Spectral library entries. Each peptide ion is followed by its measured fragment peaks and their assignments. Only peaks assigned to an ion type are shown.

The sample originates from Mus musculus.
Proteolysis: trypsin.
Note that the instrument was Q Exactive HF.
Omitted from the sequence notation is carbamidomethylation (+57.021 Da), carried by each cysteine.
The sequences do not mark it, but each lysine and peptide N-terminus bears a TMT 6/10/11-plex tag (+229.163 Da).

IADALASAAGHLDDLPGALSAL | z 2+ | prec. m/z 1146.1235
(155.0815 14) int PG
(226.1190 71) int PGA
(230.1705 70) intact tag
(315.2586 13) a1+
(339.2027 16) int LPGA
(343.2542 13) b1+
(366.1777 9) int HLD
(414.2905 14) b2+
(529.3188 100) b3+
(600.3554 55) b4+
(604.3358 16) b11++
(660.8777 14) b12++
(713.4395 59) b5+
(775.9050 64) b14++
(784.4778 31) b6+
(853.4968 32) b7-H2O+
(871.5085 26) b7+
(924.5366 25) b8-H2O+
(942.5458 43) b8+
(1013.5818 48) b9+
(1070.6060 73) b10+
Probability correct: 99%

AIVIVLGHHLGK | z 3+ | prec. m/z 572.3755
(167.0930 9) int GH-CO
(185.1652 3) int IV-CO
(195.0880 4) int GH
(213.1602 4) int IV
(223.1556 15) int HL-CO
(230.1705 100) intact tag
(247.1306 4) int HH-CO
(251.1506 12) int HL
(273.2129 7) a1+
(275.1253 6) int HH
(301.2076 22) b1+
(342.2242 10) y4++
(376.2760 57) y1+
(386.2967 8) a2+
(414.2917 38) b2+
(433.2976 71) y2+
(485.3654 6) a3+
(513.3605 63) b3+
(546.3819 59) y3+
(598.4502 5) a4+
(626.4446 63) b4+
(683.4409 14) y4+
(697.5186 3) a5+
(725.5131 40) b5+
(838.5963 12) b6+
(877.5239 3) y6+
(895.6188 14) b7+
Probability correct: 99%